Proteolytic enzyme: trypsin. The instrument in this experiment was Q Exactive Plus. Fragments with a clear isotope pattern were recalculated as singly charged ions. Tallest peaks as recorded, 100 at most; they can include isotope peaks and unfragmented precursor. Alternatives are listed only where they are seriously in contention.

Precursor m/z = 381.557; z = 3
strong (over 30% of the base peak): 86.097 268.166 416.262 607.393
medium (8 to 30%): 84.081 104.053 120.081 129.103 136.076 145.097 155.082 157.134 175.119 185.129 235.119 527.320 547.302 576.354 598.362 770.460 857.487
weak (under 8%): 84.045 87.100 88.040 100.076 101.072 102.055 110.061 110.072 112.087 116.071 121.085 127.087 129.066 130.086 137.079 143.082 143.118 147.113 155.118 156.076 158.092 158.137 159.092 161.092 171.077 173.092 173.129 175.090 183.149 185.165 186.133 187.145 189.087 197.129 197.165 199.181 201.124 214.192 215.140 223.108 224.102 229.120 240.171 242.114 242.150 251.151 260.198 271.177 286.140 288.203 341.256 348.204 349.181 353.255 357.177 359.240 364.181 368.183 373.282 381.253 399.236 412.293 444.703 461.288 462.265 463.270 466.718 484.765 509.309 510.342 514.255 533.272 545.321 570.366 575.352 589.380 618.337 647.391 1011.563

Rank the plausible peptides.
IATSYPHLLK (0.99)

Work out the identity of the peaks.
84.08	immonium K-NH3
86.10	immonium L/I
87.10	immonium L/I M+1
110.07	immonium H
129.10	y1-H2O
130.09	y1-NH3
136.08	immonium Y
137.08	immonium Y M+1
145.10	AT-CO internal
147.11	y1
155.08	AT-H2O internal
157.13	a2
158.14	a2 M+1
161.09	TS-CO internal
171.08	TS-H2O internal
173.09	AT internal
185.13	b2
186.13	b2 M+1
187.15	y3²⁺
189.09	TS internal
235.12	PH internal
251.15	HL internal
260.20	y2
268.17	b3-H2O
348.20	PHL internal
373.28	y3
461.29	PHLL internal
510.34	y4
607.39	y5
770.46	y6
857.49	y7
1011.56	y9-H2O

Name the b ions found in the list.
b2.